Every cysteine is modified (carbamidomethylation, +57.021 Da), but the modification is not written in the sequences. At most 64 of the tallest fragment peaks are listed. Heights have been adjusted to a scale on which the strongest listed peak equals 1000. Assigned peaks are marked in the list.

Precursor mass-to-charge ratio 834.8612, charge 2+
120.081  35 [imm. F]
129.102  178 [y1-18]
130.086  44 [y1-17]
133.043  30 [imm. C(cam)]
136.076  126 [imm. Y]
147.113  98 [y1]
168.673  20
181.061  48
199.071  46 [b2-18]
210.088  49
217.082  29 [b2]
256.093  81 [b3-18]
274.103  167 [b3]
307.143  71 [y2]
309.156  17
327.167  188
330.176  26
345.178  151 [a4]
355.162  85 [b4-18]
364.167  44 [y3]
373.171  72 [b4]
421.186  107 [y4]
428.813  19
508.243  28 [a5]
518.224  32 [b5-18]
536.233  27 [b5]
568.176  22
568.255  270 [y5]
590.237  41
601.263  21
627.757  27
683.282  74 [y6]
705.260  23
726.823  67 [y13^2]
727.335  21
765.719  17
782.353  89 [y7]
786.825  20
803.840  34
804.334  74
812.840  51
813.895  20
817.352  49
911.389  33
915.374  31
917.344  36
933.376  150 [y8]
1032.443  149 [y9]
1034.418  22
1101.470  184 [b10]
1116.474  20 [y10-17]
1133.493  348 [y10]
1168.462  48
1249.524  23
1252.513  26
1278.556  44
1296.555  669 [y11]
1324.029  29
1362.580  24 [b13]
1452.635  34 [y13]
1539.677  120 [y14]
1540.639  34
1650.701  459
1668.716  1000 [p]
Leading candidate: ESGVYTVEVDFGGCK plus a sodium ion in place of a proton (+21.982 Da), site not determined
Conf.: highly likely, 90%
Protein's organism: Flavobacterium johnsoniae | Neutral mass: 1667.708 Da

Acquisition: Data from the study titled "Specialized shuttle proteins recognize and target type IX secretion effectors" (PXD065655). organism=Flavobacterium johnsoniae. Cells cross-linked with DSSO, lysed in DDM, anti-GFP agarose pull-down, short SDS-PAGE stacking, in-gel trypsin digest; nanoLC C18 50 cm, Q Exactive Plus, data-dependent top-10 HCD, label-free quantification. Sample conditions: strain: CJ1827 (streptomycin-resistant derivative of ATCC 17061); material: cell lysate; medium: Casitone Yeast Extract (CYE); extract: anti-GFP co-immunoprecipitation after DSSO cross-linking. Digestion: trypsin. Instrument: Q Exactive Plus. The software merged each recognised isotope cluster into one peak at charge 1.